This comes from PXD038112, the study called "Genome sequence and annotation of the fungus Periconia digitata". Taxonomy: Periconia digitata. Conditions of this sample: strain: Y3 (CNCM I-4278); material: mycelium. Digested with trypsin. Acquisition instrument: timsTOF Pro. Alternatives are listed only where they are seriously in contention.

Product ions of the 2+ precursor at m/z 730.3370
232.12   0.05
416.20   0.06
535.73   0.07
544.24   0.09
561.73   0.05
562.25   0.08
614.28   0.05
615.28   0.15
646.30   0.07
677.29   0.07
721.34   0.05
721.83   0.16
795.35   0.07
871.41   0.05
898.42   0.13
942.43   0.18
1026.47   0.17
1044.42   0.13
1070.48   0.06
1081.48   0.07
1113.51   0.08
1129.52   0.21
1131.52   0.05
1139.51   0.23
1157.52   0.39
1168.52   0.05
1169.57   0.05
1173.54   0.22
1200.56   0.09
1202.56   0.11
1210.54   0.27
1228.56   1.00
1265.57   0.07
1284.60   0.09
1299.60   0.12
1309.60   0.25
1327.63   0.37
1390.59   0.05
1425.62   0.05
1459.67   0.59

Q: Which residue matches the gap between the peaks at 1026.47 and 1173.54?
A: Difference 147.07, in line with phenylalanine (F) (residue mass 147.07).

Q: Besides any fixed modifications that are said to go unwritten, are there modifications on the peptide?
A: No, none to report.

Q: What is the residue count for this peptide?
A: It has 14 residues.

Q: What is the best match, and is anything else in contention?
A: GTGAFQDEHTIAVN (confident)

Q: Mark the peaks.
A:
b_6-H2O	544.24
b_6	562.25
y_11-NH3++	614.28
b_7	677.29
parent-H2O++	721.34
parent-NH3++	721.83
y_8	898.42
y_9	1026.47
b_10	1044.42
a_11	1129.52
b_11-H2O	1139.51
b_11	1157.52
y_10	1173.54
a_12	1200.56
b_12-H2O	1210.54
b_12	1228.56
y_12-NH3	1284.60
b_13-H2O	1309.60
b_13	1327.63
parent	1459.67

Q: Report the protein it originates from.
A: Dihydrolipoyl dehydrogenase (PDIGIT_LOCUS8031, A0A9W4XRK9), residues 155 to 168.

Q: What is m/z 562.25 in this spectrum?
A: m/z 562.25 is due to b_6, that is, the first 6 residues (GTGAFQ), charge 1+.